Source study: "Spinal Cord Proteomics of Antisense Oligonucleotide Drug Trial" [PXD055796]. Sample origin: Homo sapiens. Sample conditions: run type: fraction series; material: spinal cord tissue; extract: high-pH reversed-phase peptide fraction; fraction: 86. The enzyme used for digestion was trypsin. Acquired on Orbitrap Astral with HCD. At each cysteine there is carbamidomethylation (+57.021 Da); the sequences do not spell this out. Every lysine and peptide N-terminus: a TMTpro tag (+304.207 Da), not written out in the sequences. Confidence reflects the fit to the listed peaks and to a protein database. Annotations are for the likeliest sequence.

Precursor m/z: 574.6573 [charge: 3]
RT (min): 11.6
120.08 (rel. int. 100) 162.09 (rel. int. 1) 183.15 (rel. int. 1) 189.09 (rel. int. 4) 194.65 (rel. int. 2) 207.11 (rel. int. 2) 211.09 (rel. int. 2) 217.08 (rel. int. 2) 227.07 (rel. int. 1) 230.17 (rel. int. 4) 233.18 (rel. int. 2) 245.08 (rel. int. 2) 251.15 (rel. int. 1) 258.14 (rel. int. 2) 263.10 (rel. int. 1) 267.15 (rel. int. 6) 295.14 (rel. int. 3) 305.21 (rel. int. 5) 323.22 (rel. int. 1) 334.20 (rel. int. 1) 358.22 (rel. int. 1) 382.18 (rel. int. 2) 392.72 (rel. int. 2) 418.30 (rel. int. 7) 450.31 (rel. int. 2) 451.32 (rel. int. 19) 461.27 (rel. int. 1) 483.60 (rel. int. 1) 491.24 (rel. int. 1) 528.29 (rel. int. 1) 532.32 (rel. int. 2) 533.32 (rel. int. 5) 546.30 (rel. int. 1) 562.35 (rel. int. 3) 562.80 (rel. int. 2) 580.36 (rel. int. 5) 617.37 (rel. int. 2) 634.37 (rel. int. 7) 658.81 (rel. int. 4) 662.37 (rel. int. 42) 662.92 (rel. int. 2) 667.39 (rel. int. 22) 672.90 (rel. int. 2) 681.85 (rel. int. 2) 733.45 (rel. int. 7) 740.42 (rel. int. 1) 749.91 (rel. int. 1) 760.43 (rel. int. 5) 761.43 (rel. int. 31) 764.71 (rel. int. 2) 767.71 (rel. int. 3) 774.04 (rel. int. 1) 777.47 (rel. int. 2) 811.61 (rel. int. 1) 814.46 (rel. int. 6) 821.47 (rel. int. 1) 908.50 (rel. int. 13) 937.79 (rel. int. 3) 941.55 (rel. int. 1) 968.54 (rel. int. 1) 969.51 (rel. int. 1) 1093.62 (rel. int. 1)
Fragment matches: 451.32 -> y1, 580.36 -> y2, 667.39 -> y3, 334.20 -> y3^2, 814.46 -> y4, 418.30 -> b1, 533.32 -> b2, 662.37 -> b3, 761.43 -> b4, 908.50 -> b5, 562.35 -> y2-H2O, 634.37 -> a3, 189.09 -> internal SE-CO, 217.08 -> internal SE, 227.07 -> internal DE-H2O, 245.08 -> internal DE, 267.15 -> internal FF-CO, 295.14 -> internal FF, 382.18 -> internal FFS, 120.08 -> Imm-F, 305.21 -> cleaved tag
Top candidate: LDEVFFSEK
Estimated probability: 0.99
Alternatives: n/a
Modifications: only the fixed ones
Molecular formula: C68[13C]14H126N12[15N]4O23
Calculated monoisotopic mass: 1720.9533 Da
Mass error: -1.9 ppm
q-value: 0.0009
Protein: Proteasome subunit alpha type-4 (PSMA4, P25789)
Residues: 56-64
Taxon: Homo sapiens
Measured neutral mass: 1720.950 Da
Order not shown by the fragments: none